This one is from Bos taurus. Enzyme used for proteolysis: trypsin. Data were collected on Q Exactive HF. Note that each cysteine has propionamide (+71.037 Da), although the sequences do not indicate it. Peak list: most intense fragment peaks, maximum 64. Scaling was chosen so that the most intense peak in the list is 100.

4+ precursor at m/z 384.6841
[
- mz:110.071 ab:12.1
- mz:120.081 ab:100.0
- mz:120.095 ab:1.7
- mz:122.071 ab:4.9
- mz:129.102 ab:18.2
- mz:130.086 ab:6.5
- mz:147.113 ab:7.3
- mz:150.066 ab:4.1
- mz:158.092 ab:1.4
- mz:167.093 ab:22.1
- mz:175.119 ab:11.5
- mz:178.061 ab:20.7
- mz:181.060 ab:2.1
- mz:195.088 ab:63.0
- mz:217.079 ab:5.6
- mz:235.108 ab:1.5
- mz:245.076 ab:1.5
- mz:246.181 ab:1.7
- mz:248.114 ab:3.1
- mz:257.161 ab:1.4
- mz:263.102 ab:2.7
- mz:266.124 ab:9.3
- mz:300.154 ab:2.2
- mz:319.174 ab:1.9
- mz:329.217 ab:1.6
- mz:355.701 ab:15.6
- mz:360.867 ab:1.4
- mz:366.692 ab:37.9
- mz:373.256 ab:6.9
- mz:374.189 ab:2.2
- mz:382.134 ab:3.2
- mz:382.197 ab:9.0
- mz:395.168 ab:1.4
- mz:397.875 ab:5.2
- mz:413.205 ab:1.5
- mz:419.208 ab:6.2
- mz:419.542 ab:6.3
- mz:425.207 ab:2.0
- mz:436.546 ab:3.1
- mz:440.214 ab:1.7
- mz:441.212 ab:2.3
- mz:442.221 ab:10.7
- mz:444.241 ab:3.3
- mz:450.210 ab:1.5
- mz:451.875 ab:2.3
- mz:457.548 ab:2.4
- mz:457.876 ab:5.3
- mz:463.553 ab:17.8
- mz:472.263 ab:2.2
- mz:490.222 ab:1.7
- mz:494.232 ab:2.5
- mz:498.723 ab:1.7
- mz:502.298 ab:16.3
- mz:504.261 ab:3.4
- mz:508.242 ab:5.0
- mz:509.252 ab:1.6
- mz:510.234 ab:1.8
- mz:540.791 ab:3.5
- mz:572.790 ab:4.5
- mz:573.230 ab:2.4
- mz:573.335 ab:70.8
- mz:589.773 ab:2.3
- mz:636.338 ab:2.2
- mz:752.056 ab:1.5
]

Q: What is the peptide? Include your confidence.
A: FDEHKNEKDM[+15.9949]VK - 0.99

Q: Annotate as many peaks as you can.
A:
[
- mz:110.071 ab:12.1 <imm H>
- mz:120.081 ab:100.0 <imm F>
- mz:120.095 ab:1.7 <none>
- mz:122.071 ab:4.9 <none>
- mz:129.102 ab:18.2 <y1-H2O+>
- mz:130.086 ab:6.5 <y1-NH3+>
- mz:147.113 ab:7.3 <y1+>
- mz:150.066 ab:4.1 <none>
- mz:158.092 ab:1.4 <none>
- mz:167.093 ab:22.1 <none>
- mz:175.119 ab:11.5 <none>
- mz:178.061 ab:20.7 <none>
- mz:181.060 ab:2.1 <none>
- mz:195.088 ab:63.0 <none>
- mz:217.079 ab:5.6 <none>
- mz:235.108 ab:1.5 <a2+>
- mz:245.076 ab:1.5 <none>
- mz:246.181 ab:1.7 <y2+>
- mz:248.114 ab:3.1 <none>
- mz:257.161 ab:1.4 <none>
- mz:263.102 ab:2.7 <b2+>
- mz:266.124 ab:9.3 <none>
- mz:300.154 ab:2.2 <none>
- mz:319.174 ab:1.9 <none>
- mz:329.217 ab:1.6 <y3-CH4SO+>
- mz:355.701 ab:15.6 <none>
- mz:360.867 ab:1.4 <none>
- mz:366.692 ab:37.9 <none>
- mz:373.256 ab:6.9 <none>
- mz:374.189 ab:2.2 <y6-H2O++>
- mz:382.134 ab:3.2 <internal DEH>
- mz:382.197 ab:9.0 <y9+++>
- mz:395.168 ab:1.4 <none>
- mz:397.875 ab:5.2 <none>
- mz:413.205 ab:1.5 <none>
- mz:419.208 ab:6.2 <none>
- mz:419.542 ab:6.3 <none>
- mz:425.207 ab:2.0 <y10+++>
- mz:436.546 ab:3.1 <none>
- mz:440.214 ab:1.7 <y7++>
- mz:441.212 ab:2.3 <none>
- mz:442.221 ab:10.7 <none>
- mz:444.241 ab:3.3 <y4-CH4SO+>
- mz:450.210 ab:1.5 <none>
- mz:451.875 ab:2.3 <none>
- mz:457.548 ab:2.4 <none>
- mz:457.876 ab:5.3 <none>
- mz:463.553 ab:17.8 <y11+++>
- mz:472.263 ab:2.2 <y8-CH4SO++>
- mz:490.222 ab:1.7 <none>
- mz:494.232 ab:2.5 <none>
- mz:498.723 ab:1.7 <none>
- mz:502.298 ab:16.3 <none>
- mz:504.261 ab:3.4 <y8++>
- mz:508.242 ab:5.0 <y4+>
- mz:509.252 ab:1.6 <none>
- mz:510.234 ab:1.8 <none>
- mz:540.791 ab:3.5 <y9-CH4SO++>
- mz:572.790 ab:4.5 <y9++>
- mz:573.230 ab:2.4 <none>
- mz:573.335 ab:70.8 <none>
- mz:589.773 ab:2.3 <none>
- mz:636.338 ab:2.2 <y5+>
- mz:752.056 ab:1.5 <none>
]